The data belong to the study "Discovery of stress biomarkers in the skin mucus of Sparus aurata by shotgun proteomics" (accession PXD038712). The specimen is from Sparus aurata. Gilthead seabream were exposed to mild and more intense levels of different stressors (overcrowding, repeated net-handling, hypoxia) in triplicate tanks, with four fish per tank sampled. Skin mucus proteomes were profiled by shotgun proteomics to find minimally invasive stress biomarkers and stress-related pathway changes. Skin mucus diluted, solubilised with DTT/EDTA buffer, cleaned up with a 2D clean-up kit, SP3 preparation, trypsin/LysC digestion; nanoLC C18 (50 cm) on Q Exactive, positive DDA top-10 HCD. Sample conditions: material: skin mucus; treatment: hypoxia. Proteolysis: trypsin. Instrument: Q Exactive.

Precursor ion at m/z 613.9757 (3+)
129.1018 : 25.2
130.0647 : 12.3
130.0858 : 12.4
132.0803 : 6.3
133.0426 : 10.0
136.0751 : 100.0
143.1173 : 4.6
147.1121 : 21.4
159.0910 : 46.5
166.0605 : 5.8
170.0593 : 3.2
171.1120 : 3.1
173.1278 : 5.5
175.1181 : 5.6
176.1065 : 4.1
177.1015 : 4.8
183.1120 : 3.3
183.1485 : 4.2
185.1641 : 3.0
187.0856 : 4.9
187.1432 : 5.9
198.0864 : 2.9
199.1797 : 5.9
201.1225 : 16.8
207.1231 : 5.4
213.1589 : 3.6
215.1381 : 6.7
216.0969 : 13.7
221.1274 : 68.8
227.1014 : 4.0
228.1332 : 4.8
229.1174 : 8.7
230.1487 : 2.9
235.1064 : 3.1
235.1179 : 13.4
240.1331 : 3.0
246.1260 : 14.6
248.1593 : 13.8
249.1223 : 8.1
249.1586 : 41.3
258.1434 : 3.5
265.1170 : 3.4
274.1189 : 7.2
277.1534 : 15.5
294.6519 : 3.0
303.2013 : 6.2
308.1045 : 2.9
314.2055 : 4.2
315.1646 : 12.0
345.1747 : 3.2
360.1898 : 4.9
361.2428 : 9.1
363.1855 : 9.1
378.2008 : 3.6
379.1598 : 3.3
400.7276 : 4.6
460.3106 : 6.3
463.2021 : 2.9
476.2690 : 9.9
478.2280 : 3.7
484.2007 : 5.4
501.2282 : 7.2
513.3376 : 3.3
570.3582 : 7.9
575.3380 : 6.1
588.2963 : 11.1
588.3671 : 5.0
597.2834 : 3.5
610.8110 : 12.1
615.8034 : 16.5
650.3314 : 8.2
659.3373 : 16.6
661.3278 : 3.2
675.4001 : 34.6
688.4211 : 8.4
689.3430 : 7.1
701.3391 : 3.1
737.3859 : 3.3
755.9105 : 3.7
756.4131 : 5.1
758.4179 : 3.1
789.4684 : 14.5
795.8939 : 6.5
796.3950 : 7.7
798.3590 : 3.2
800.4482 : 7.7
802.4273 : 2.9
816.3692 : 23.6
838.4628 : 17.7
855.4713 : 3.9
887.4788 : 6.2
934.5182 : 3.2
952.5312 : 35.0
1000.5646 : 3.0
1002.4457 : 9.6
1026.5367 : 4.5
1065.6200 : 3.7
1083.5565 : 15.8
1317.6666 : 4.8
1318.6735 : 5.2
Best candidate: KEENLSDWYSQVITK
Posterior probability: 0.99
PTMs: none; Chemical formula: C82H126N20O28; Share of listed intensity explained: 39%; Taxon: Sparus aurata
Fragment assignments: 129.1018 is y1-H2O | 130.0858 is y1-NH3 | 136.0751 is immonium Y | 147.1121 is y1 | 159.0910 is immonium W | 230.1487 is a2 | 240.1331 is b2-H2O | 248.1593 is y2 | 258.1434 is b2 | 314.2055 is internal VIT | 315.1646 is internal NLS | 361.2428 is y3 | 379.1598 is internal YSQ | 460.3106 is y4 | 478.2280 is internal YSQV | 484.2007 is b4-NH3 | 501.2282 is b4 | 570.3582 is y5-H2O | 588.3671 is y5 | 597.2834 is b5-NH3 | 675.4001 is y6 | 701.3391 is b6 | 798.3590 is b7-H2O | 816.3692 is b7 | 838.4628 is y7 | 1002.4457 is b8